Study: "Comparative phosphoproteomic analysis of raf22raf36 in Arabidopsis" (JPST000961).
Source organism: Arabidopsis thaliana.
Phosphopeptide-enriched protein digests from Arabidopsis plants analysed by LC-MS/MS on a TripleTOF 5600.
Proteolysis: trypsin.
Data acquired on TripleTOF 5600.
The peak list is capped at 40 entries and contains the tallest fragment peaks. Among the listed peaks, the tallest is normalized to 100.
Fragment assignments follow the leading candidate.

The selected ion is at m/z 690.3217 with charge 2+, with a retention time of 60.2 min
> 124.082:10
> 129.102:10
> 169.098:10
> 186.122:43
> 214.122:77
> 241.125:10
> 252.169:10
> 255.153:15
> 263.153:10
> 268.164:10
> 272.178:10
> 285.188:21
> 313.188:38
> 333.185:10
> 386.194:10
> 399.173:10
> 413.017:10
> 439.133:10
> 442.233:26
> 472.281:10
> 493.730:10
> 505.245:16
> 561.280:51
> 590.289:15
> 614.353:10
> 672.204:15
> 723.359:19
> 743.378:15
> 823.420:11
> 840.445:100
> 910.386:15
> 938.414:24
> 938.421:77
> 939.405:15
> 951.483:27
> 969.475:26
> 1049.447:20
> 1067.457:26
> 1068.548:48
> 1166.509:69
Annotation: 186.12 -> a2+ | 214.12 -> b2+ | 285.19 -> a3+ | 313.19 -> b3+ | 333.19 -> y3+ | 442.23 -> b4+ | 561.28 -> y5+ | 743.38 -> y7-H3PO4+ | 840.45 -> y8-H3PO4+ | 938.41 -> y8+ | 969.48 -> y9-H3PO4+ | 1049.45 -> y9-H2O+ | 1067.46 -> y9+ | 1068.55 -> y10-H3PO4+ | 1166.51 -> y10+
Assignment: NVVEPIS[+79.9663]PMSAR
Probability correct: 99%
Mods: phosphorylation on S7; Molecular formula: C55H95N16O21PS; Calculated monoisotopic mass: 1378.6316 Da; Precursor mass error: -2.0 ppm; Explained intensity: 61%; Observed mass: 1378.629 Da